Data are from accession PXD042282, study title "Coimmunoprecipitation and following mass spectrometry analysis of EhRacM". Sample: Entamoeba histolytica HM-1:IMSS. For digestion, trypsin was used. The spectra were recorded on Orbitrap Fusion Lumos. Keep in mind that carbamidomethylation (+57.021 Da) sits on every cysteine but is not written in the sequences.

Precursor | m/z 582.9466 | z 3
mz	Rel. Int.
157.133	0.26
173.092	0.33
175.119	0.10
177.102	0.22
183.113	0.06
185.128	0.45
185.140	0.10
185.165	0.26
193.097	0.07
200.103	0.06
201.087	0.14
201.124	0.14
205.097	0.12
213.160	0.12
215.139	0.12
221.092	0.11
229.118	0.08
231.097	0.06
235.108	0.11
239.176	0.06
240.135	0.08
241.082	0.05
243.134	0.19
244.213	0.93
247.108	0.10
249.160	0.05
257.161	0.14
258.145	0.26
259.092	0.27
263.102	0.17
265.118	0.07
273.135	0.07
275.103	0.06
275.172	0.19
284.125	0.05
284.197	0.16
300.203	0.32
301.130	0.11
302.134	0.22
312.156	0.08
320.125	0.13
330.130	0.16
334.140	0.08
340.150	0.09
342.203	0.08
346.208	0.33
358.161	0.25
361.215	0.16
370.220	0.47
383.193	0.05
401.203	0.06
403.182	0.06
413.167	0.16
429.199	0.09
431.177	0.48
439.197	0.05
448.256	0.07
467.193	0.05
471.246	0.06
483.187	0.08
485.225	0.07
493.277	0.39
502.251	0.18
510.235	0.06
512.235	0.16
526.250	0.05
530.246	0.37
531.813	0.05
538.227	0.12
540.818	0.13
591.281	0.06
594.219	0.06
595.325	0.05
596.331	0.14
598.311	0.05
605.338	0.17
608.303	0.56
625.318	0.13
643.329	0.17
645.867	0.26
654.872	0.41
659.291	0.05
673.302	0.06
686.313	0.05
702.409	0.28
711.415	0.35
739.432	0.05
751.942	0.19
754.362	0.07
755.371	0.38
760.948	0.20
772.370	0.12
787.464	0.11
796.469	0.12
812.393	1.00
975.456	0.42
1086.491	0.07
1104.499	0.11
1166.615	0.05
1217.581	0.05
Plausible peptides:
- TAEEVLEYGFDFAQK (confidence 99%)
Modified residues: none
Calculated mass: 1745.8148 Da
Precursor error: +1.8 ppm
Matched intensity: 45%
Source protein: Cortexillin II, putative (EHI_103430, C4LVI7)
Residues: 216-230
Annotation:
173.092,b2
257.161,y2-H2O
258.145,y2-NH3
275.172,y2
284.125,b3-H2O
302.134,b3
320.125,internal-GFD
330.130,internal-AEE
334.140,internal-DFA
340.150,internal-EEV-H2O
342.203,internal-EVL
346.208,y3
358.161,internal-EEV
403.182,a4
413.167,b4-H2O
429.199,internal-AEEV
431.177,b4
467.193,internal-GFDF
471.246,internal-EEVL
483.187,internal-YGFD
493.277,y4
502.251,a5
512.235,b5-H2O
530.246,b5
591.281,y5-NH3
608.303,y5
625.318,b6-H2O
643.329,b6
754.362,b7-H2O
755.371,y6
772.370,b7
812.393,y7
975.456,y8
1086.491,y9-H2O
1104.499,y9
1217.581,y10